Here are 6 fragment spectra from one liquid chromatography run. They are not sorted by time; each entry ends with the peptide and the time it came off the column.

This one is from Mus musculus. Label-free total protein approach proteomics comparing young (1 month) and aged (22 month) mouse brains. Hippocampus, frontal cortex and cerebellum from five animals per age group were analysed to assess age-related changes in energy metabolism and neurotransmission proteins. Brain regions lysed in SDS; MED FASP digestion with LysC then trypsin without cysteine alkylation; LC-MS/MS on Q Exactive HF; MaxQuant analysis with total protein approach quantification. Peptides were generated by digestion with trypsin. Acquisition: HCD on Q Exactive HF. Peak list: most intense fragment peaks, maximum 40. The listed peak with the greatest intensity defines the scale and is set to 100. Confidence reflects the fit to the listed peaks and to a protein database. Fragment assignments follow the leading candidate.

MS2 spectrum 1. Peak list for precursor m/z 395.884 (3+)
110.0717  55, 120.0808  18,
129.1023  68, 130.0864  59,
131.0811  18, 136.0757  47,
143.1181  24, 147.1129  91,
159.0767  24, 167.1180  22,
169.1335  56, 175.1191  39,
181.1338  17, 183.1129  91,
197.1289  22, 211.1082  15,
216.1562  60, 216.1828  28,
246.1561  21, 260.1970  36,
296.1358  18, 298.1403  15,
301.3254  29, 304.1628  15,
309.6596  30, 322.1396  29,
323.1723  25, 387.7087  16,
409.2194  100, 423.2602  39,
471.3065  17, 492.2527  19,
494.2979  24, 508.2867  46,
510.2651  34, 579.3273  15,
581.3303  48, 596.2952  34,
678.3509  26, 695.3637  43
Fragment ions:
mz,ion
110.0717,H immonium
131.0811,a2
136.0757,Y immonium
159.0767,b2
175.1191,y1
246.1561,y2
296.1358,b3
304.1628,b6^2
409.2194,b4
492.2527,b5-H2O
508.2867,y4
510.2651,b5
579.3273,y5
678.3509,b7
Likeliest peptide: ASHLTPAVYAR [almost certain, 99%]
Eluted at 35.3 min

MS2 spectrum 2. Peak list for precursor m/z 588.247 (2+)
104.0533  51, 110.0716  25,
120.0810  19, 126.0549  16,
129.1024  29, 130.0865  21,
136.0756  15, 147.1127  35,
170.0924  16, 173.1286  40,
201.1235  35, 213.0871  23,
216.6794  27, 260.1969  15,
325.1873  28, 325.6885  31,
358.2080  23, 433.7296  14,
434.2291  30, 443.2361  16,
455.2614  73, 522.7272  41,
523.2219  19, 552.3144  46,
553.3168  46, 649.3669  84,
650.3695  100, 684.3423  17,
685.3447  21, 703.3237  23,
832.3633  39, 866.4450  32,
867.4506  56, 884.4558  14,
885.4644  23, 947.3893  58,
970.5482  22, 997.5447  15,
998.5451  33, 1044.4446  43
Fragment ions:
mz,ion
104.0533,M immonium
120.0810,F immonium
136.0756,Y immonium
522.7272,y8^2
703.3237,y5
832.3633,y6
947.3893,y7
1044.4446,y8
Likeliest peptide: MPDESFRMY [almost certain, 99%]
Eluted at 67.0 min

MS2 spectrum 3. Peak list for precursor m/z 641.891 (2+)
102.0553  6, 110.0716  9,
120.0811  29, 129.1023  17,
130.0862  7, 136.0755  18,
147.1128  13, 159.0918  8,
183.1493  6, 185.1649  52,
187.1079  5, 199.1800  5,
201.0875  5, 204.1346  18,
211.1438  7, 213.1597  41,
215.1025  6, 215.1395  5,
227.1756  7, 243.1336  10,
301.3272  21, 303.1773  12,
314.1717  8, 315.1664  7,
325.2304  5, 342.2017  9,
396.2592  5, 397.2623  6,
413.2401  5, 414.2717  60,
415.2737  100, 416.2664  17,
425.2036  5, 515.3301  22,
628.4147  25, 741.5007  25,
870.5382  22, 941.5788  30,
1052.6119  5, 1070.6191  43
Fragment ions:
mz,ion
102.0553,E immonium
185.1649,a2
199.1800,internal-LL-CO
201.0875,internal-EA
213.1597,b2
215.1395,internal-LE-CO
227.1756,internal-LL
243.1336,internal-LE
303.1773,y2
314.1717,internal-LEA
342.2017,b3
413.2401,b4
416.2664,y3
515.3301,y4
628.4147,y5
741.5007,y6
870.5382,y7
941.5788,y8
1052.6119,y9-H2O
1070.6191,y9
Likeliest peptide: VLEAELLVLRQ [almost certain, 99%]
Eluted at 94.6 min

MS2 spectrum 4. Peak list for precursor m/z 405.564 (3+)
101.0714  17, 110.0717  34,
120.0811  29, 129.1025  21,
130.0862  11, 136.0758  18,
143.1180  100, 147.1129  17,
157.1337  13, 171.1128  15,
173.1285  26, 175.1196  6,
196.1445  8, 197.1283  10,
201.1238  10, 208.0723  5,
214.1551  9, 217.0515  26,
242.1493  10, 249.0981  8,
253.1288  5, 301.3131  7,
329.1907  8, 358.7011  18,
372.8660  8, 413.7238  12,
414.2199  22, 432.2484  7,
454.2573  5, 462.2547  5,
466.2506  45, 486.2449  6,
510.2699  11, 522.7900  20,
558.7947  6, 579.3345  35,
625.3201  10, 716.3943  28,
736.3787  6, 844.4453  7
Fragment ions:
mz,ion
101.0714,Q immonium
110.0717,H immonium
143.1180,a2
171.1128,b2
173.1285,internal-LS-CO
201.1238,internal-LS
214.1551,internal-LQ-CO
242.1493,internal-LQ
253.1288,y2
358.7011,y6^2
414.2199,y7-NH3^2
466.2506,y4
522.7900,y9^2
579.3345,y5
716.3943,y6
844.4453,y7
Likeliest peptide: GLSLQHIGRPH [almost certain, 99%]
Eluted at 37.8 min

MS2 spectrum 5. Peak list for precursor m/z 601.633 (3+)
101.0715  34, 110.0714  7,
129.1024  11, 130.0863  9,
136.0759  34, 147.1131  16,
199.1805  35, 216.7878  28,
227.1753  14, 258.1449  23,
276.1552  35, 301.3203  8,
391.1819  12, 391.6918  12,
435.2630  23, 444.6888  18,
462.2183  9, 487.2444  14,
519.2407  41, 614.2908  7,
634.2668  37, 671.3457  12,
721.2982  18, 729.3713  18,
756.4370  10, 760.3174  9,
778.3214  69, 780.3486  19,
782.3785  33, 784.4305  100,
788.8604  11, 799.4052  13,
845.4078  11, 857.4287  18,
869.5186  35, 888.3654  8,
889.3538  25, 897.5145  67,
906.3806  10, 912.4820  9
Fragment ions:
mz,ion
101.0715,Q immonium
129.1024,y1-H2O
130.0863,y1-NH3
147.1131,y1
199.1805,a2
227.1753,b2
258.1449,y2-H2O
276.1552,y2
391.1819,y3
444.6888,y9-H2O^2
462.2183,y4
519.2407,y5
634.2668,y6
671.3457,b13^2
721.2982,y7
756.4370,a7
760.3174,y8-H2O
778.3214,y8
780.3486,y15-NH3^2
784.4305,b7
788.8604,y15^2
845.4078,y16^2
869.5186,a8
888.3654,y9-H2O
889.3538,y9-NH3
897.5145,b8
906.3806,y9
Likeliest peptide: ILQRESGIQGSN[Deamidated]GADEK [almost certain, 99%]
Eluted at 27.5 min

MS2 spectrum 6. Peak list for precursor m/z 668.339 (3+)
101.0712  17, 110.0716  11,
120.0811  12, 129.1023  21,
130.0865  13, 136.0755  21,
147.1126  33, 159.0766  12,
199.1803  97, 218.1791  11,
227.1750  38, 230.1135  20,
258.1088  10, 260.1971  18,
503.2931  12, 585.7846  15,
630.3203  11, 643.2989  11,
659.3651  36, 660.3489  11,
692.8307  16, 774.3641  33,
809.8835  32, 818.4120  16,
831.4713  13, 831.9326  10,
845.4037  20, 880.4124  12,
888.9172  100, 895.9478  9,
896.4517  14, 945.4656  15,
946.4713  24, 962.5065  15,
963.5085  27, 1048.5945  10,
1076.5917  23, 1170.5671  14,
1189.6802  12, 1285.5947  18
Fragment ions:
mz,ion
101.0712,Q immonium
110.0716,H immonium
129.1023,y1-H2O
130.0865,y1-NH3
136.0755,Y immonium
147.1126,y1
159.0766,internal-SA
199.1803,a2
227.1750,b2
230.1135,internal-SAA
503.2931,y4
585.7846,y9^2
643.2989,y10^2
692.8307,y11^2
774.3641,y12^2
809.8835,y13^2
818.4120,y6
845.4037,y14^2
880.4124,y15-NH3^2
888.9172,y15^2
945.4656,y16^2
946.4713,y7
1170.5671,y9
1285.5947,y10
Likeliest peptide: LLSAAYVDSHQWEAREK [almost certain, 99%]
Eluted at 55.8 min